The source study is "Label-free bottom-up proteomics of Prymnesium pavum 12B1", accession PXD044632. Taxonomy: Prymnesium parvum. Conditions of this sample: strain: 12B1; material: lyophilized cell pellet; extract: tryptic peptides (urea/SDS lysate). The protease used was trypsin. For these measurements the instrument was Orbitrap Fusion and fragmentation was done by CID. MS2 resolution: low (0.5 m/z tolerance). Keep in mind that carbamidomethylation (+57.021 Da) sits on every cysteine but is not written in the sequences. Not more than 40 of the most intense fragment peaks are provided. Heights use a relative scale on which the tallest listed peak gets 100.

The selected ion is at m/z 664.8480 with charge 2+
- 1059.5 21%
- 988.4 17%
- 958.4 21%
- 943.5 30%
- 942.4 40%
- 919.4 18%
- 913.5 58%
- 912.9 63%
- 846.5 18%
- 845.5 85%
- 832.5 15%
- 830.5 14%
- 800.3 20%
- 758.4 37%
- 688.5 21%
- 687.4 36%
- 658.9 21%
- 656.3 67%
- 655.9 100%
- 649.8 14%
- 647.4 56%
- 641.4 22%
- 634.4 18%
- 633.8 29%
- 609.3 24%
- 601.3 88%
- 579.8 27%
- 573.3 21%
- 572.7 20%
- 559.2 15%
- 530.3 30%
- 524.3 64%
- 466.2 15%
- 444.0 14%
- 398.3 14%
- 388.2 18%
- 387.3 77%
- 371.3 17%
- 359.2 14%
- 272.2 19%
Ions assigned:
y3	387.3
y4	524.3
y5	687.4
y6	758.4
y7	845.5
y8	958.4
y9	1059.5
y9++	530.3
y10++	579.8
b4	371.3
b9	942.4
y2-H2O	272.2
b5-H2O	466.2
p-H2O++	655.9
y3 isotope	388.2
y5 isotope	688.5
y7 isotope	846.5
b9 isotope	943.5
Candidate: GLVTLSAYHPDR, near certain, 99%
Mods: none
Molecular formula: C59H93N17O18
Monoisotopic mass: 1327.6884 Da
Error: -5.3 ppm
Explained intensity: 51%
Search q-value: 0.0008
From protein: 26S proteasome non-ATPase regulatory subunit 2 homolog (AB1Y20_005134, A0AB34J3F8)
Observed mass: 1327.681 Da